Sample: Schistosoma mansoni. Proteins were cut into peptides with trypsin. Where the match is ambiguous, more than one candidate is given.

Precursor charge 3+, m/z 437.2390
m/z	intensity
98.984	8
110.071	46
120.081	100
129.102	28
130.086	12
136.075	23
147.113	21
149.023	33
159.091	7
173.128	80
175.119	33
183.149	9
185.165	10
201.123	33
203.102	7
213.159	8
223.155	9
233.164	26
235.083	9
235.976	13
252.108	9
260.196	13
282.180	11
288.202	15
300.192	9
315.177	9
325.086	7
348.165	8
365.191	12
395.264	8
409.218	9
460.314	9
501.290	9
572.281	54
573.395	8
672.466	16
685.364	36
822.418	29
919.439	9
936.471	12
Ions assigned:
y1+ +R	175.119
y3+ +SF	409.218
y4+ +Y	572.281
y5+ +I	685.364
y6+ +H	822.418
y7+ +N	936.471
y7-NH3+	919.439
a2+	233.164
int. NH	252.108
int. LNH	365.191
imm H	110.071
imm F	120.081
imm Y	136.075
Top candidate: IFLNHIYSFR
Posterior probability: 0.99
Modified residues: none | Calculated monoisotopic mass: 1308.6979 Da | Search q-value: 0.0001 | Organism: Schistosoma mansoni | Observed mass: 1308.695 Da
Probably co-isolated: SIVLSILK/2 at m/z 436.79, with y1+ 147.113, b2+ 201.123, y2+ 260.196, b3+ 300.192, y4+ 460.314, y5+ 573.395, y6+ 672.466